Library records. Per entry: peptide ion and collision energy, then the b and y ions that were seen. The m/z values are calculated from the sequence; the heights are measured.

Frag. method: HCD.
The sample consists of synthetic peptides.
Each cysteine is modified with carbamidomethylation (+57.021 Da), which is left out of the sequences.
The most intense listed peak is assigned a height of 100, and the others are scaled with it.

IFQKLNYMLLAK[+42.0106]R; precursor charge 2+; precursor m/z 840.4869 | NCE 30
175.1190	14 [y1],
261.1598	17 [b2],
345.2245	8 [y2],
389.2183	22 [b3],
416.2616	23 [y3],
517.3133	11 [b4],
529.3456	19 [y4],
630.3973	23 [b5],
642.4297	20 [y5],
646.3814	34 [y10 2+],
710.4106	23 [y11 2+],
744.4403	8 [b6],
773.4702	33 [y6],
783.9449	23 [y12 2+],
907.5036	6 [b7],
936.5335	37 [y7],
1038.5441	4 [b8],
1050.5764	100 [y8],
1151.6282	3 [b9],
1163.6605	92 [y9],
1291.7555	35 [y10],
1419.8141	16 [y11]

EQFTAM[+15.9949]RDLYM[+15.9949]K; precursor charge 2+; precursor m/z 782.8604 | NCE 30
147.1128	50 [y1],
258.1085	100 [b2],
294.1482	98 [y2],
405.1768	22 [b3],
457.2115	38 [y3],
570.2956	39 [y4],
654.3098	33 [y10 2+],
685.3225	6 [y5],
718.3391	17 [y11 2+],
841.4236	9 [y6],
988.4590	18 [y7],
995.4251	57 [b8],
1059.4962	28 [y8],
1108.5092	34 [b9],
1160.5438	29 [y9],
1271.5725	60 [b10],
1307.6123	25 [y10],
1418.6079	7 [b11]

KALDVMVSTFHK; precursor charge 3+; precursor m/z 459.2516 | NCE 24
147.1128	5 [y1],
266.6476	2 [y4 2+],
284.1717	7 [y2],
310.1635	14 [y5 2+],
329.6833	3 [b6 2+],
359.6978	17 [y6 2+],
379.2175	3 [b7 2+],
422.7335	3 [b8 2+],
425.2180	8 [y7 2+],
428.2504	11 [b4],
431.2401	9 [y3],
474.7522	3 [y8 2+],
527.3188	65 [b5],
532.2878	20 [y4],
588.8077	7 [y10 2+],
615.3210	3 [b11 2+],
619.3198	100 [y5],
624.3263	17 [y11 2+],
658.3593	78 [b6],
718.3882	51 [y6],
757.4277	10 [b7],
844.4597	1 [b8],
849.4287	9 [y7],
948.4971	1 [y8],
1063.5240	2 [y9]

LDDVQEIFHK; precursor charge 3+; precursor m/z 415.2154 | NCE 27
147.1128	17 [y1],
229.1183	21 [b2],
272.6657	4 [y4 2+],
284.1717	35 [y2],
344.1452	26 [b3],
401.2163	16 [y6 2+],
431.2401	49 [y3],
443.2137	12 [b4],
450.7505	33 [y7 2+],
508.2640	36 [y8 2+],
544.3242	34 [y4],
565.7775	100 [y9 2+],
571.2722	4 [b5],
673.3668	62 [y5],
700.3148	8 [b6],
801.4254	56 [y6],
900.4938	9 [y7]

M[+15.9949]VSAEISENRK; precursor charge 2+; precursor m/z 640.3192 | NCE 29
147.1128	1 [y1],
247.1111	35 [b2],
303.2139	1 [y2],
334.1431	18 [b3],
405.1802	4 [b4],
417.2568	10 [y3],
438.2327	2 [y7 2+],
473.7513	3 [y8 2+],
517.2673	25 [y9 2+],
534.2228	15 [b5],
546.2994	6 [y4],
566.8015	4 [y10 2+],
633.3315	46 [y5],
647.3069	4 [b6],
746.4155	34 [y6],
863.3815	2 [b8],
875.4581	30 [y7],
946.4952	30 [y8],
1033.5272	100 [y9],
1132.5957	6 [y10]

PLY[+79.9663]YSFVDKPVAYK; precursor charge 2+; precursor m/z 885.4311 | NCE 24
147.1128	7 [y1],
211.1441	19 [b2],
310.1761	39 [y2],
381.2133	34 [y3],
454.1738	77 [b3],
577.3344	67 [y5],
617.2371	50 [b4],
695.3281	4 [b11 2+],
704.2691	30 [b5],
705.4294	84 [y6],
730.8467	14 [b12 2+],
780.3627	100 [y12 2+],
812.3784	44 [b13 2+],
820.4564	58 [y7],
836.9048	37 [y13 2+],
851.3375	36 [b6],
919.5247	42 [y8],
950.4059	48 [b7],
1065.4329	91 [b8],
1153.6252	47 [y10],
1193.5278	30 [b9],
1316.6885	37 [y11],
1389.6490	22 [b11],
1460.6862	24 [b12],
1559.7181	16 [y12],
1623.7495	6 [b13]

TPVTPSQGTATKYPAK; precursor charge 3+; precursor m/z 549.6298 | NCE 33
147.1128	14 [y1],
199.1077	25 [b2],
218.1499	3 [y2],
298.1761	27 [b3],
315.2027	32 [y3],
354.2080	3 [y6 2+],
389.7265	4 [y7 2+],
399.2238	15 [b4],
440.2504	3 [y8 2+],
468.7611	4 [y9 2+],
478.2660	15 [y4],
532.7904	5 [y10 2+],
576.3064	11 [y11 2+],
583.3086	3 [b6],
606.3610	6 [y5],
624.8328	100 [y12 2+],
666.8433	14 [b13 2+],
675.3566	68 [y13 2+],
707.4086	15 [y6],
711.3672	1 [b7],
724.8908	14 [y14 2+],
768.3887	3 [b8],
773.4172	6 [y15 2+],
778.4457	15 [y7],
869.4363	1 [b9],
879.4935	6 [y8],
936.5149	17 [y9],
940.4734	1 [b10],
1064.5735	3 [y10],
1151.6055	4 [y11],
1248.6583	5 [y12]

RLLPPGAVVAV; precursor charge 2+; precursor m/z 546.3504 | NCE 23
118.0863	5 [y1],
189.1234	28 [y2],
288.1918	11 [y3],
289.1947	1 [b5 2+],
353.2239	12 [b7 2+],
383.2765	10 [b3],
387.2602	1 [y4],
402.7581	64 [b8 2+],
452.2924	86 [b9 2+],
487.8109	49 [b10 2+],
612.3715	2 [y7],
634.4035	2 [b6],
705.4406	34 [b7],
709.4243	10 [y8],
804.5090	100 [b8],
903.5775	41 [b9],
974.6146	9 [b10]

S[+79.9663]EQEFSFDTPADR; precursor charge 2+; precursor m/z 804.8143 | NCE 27
175.1190	10 [y1],
290.1459	3 [y2],
297.0482	3 [b2],
425.1068	14 [b3],
458.2358	64 [y4],
554.1494	17 [b4],
559.2834	39 [y5],
656.7938	5 [y11 2+],
674.3104	37 [y6],
701.2178	3 [b5],
821.3788	44 [y7],
908.4108	100 [y8],
1055.4792	75 [y9],
1184.5219	64 [y10],
1312.5804	3 [y11]

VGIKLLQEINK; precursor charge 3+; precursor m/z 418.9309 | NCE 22
147.1128	2 [y1],
157.0972	7 [b2],
261.1557	5 [y2],
312.7258	1 [b6 2+],
316.1741	2 [y5 2+],
374.2398	5 [y3],
376.7551	3 [b7 2+],
441.2764	1 [b8 2+],
493.3057	12 [y8 2+],
503.2824	11 [y4],
511.3603	2 [b5],
549.8477	17 [y9 2+],
578.3585	100 [y10 2+],
624.4443	3 [b6],
631.3409	5 [y5],
744.4250	3 [y6],
857.5091	4 [y7]

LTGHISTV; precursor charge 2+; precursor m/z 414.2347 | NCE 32
110.0706	25 [imm. H],
118.0863	44 [y1],
215.1390	14 [b2],
219.1339	27 [y2],
305.1714	3 [b6 2+],
306.1660	1 [y3],
409.2194	100 [b4],
419.2500	1 [y4],
522.3035	19 [b5],
556.3090	10 [y5],
609.3355	16 [b6],
613.3304	15 [y6],
710.3832	8 [b7],
714.3781	52 [y7]

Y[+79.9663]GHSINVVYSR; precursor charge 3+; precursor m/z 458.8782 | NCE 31
175.1190	17 [y1],
262.1510	13 [y2],
262.6450	2 [y4 2+],
376.6418	9 [b6 2+],
425.2143	100 [y3],
438.1173	9 [b3],
524.2827	50 [y4],
525.1494	8 [b4],
623.3511	10 [y5],
638.2334	12 [b5],
752.2763	54 [b6],
851.3447	29 [b7]

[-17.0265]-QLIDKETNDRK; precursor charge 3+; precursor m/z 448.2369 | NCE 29
147.1128	1 [y1],
152.1106	11 [y2 2+],
209.6241	1 [y3 2+],
225.1234	7 [b2],
266.6455	2 [y4 2+],
303.2139	9 [y2],
317.1694	11 [y5 2+],
338.2074	3 [b3],
381.6907	5 [y6 2+],
406.2134	1 [b7 2+],
418.2408	9 [y3],
445.7382	38 [y7 2+],
453.2344	1 [b4],
503.2516	100 [y8 2+],
532.2838	14 [y4],
559.7936	48 [y9 2+],
581.3293	1 [b5],
598.7990	2 [b10 2+],
633.3315	14 [y5],
710.3719	6 [b6],
762.3741	14 [y6],
811.4196	1 [b7],
890.4690	1 [y7],
1005.4960	1 [y8],
1040.4895	2 [b9]

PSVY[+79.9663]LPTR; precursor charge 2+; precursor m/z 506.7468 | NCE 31
175.1190	8 [y1],
185.0921	22 [b2],
276.1666	1 [y2],
284.1605	5 [b3],
373.2194	23 [y3],
414.7044	6 [y6 2+],
458.2204	3 [y7 2+],
486.3035	14 [y4],
527.1901	8 [b4],
640.2742	6 [b5],
729.3331	48 [y5],
828.4016	47 [y6],
915.4335	100 [y7]